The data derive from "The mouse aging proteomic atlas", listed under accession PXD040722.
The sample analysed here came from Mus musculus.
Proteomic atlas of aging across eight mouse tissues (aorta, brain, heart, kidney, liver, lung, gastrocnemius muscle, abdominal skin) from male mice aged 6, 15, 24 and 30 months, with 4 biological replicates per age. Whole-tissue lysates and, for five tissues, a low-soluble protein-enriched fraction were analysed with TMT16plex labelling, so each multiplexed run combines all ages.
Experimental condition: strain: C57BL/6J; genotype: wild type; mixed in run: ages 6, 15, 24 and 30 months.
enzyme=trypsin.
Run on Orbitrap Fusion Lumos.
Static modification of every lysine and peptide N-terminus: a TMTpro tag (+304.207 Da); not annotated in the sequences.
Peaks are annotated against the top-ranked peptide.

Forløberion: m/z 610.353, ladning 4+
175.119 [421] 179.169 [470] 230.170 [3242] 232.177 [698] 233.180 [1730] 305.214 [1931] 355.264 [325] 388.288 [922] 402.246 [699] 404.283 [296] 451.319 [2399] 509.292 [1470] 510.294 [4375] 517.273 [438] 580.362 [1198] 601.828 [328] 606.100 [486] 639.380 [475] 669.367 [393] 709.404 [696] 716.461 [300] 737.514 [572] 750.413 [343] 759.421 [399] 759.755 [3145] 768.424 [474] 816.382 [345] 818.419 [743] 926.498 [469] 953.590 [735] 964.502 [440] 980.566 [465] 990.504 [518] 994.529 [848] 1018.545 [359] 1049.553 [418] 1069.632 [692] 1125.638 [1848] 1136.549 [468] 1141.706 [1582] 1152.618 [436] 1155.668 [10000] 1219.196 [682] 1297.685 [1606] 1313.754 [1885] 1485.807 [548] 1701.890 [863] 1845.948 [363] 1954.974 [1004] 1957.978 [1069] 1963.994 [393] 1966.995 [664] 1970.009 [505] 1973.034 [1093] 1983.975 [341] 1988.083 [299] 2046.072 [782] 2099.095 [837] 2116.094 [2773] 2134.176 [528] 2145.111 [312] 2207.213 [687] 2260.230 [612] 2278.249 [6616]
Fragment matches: y1 451.319, cleaved tag 305.214, y6 1313.754, b5 1125.638, b7 1297.685, y4 1141.706, y2 580.362, y10 1701.890, b3 953.590, y3 709.404, b1 737.514, y8 1485.807, precursor-NH3++++ 606.100, b10 1988.083
Top candidate: KSEGDGDKEEK [99%]
Modified residues: only the fixed ones; Molecular formula: C80[13C]28H180N18[15N]8O35; Explained intensity: 23%; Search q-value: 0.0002; From protein: Serrate RNA effector molecule homolog (Srrt, Q99MR6); Location: 327-337; Protein's organism: Mus musculus